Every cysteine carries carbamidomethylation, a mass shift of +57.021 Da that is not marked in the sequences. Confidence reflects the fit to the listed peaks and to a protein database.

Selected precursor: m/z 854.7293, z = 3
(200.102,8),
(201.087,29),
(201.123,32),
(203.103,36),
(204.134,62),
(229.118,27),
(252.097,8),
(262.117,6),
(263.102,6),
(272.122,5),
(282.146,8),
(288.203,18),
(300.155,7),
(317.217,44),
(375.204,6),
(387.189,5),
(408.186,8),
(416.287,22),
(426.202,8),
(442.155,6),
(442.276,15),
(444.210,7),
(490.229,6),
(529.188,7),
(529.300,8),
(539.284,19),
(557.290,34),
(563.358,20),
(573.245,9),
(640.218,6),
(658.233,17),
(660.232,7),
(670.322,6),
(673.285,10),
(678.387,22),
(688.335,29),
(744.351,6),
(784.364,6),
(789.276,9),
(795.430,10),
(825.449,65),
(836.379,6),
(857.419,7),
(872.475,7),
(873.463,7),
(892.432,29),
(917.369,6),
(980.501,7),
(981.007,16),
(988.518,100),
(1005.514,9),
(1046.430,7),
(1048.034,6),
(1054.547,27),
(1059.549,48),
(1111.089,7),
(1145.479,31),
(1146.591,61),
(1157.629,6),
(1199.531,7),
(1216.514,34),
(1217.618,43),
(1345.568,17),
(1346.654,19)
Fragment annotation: no assignments
Possible sequences: unassigned
Precursor neutral mass: 2561.166 Da

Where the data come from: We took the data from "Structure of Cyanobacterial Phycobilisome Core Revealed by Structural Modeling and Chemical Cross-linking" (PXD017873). In terms of species, the sample is from Synechocystis sp. PCC 6803 substr. GT-S. Protease used: trypsin. MS instrument: Q Exactive HF.